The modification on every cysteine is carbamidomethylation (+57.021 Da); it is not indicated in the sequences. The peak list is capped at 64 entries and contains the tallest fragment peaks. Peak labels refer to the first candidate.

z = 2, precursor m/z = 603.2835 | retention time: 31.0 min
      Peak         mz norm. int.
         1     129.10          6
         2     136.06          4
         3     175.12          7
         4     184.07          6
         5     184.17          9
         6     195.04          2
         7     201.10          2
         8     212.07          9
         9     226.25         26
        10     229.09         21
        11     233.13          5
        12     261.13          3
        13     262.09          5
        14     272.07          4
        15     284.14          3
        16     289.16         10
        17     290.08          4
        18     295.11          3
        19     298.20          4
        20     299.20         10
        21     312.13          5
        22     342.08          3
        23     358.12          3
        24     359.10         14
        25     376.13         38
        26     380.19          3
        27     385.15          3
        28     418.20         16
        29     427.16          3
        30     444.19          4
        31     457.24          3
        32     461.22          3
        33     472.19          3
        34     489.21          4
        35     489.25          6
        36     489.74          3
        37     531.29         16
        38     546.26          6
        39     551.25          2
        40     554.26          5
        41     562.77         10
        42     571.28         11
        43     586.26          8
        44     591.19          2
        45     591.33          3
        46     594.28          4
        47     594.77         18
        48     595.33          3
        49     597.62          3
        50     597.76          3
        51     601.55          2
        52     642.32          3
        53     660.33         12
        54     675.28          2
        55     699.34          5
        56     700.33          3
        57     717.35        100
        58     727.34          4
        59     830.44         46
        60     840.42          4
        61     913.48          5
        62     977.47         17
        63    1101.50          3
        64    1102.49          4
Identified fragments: 175.12 [y1]; 201.10 [a2]; 212.07 [b2-NH3]; 229.09 [b2]; 233.13 [internal M(+15.99)I-CO]; 261.13 [internal M(+15.99)I]; 262.09 [internal NM(+15.99)]; 289.16 [y2]; 312.13 [b3-CH4SO]; 358.12 [b3-H2O]; 359.10 [b3-NH3]; 376.13 [b3]; 418.20 [y3]; 472.19 [b4-NH3]; 531.29 [y4]; 546.26 [y9²⁺]; 571.28 [precursor-CH4SO²⁺]; 594.28 [precursor-H2O²⁺]; 594.77 [precursor-NH3²⁺]; 642.32 [y5-H2O]; 660.33 [y5]; 675.28 [b6]; 699.34 [y6-H2O]; 700.33 [y6-NH3]; 717.35 [y6]; 830.44 [y7]; 913.48 [y8-CH4SO]; 977.47 [y8]
Rank 1: NNM(+15.99)IGEIENR, probability 0.99
PTMs: oxidation on M3
Calculated monoisotopic mass: 1204.5506 Da
Matched intensity: 69%
Cleavages seen: 9 of 9
Precursor neutral mass: 1204.552 Da
Residues whose order the peaks leave open: none

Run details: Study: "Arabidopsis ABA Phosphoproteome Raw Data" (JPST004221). Sample from Arabidopsis thaliana. Recorded for this sample: strain: Col-0; genotype: wild type; material: shoot; treatment: abscisic acid (ABA); dose: 50 µM; time: 90 min; extract: phosphopeptide enrichment (HAMMOC). Enzymatic digestion was performed using trypsin. Instrument = Q Exactive; fragmentation = HCD.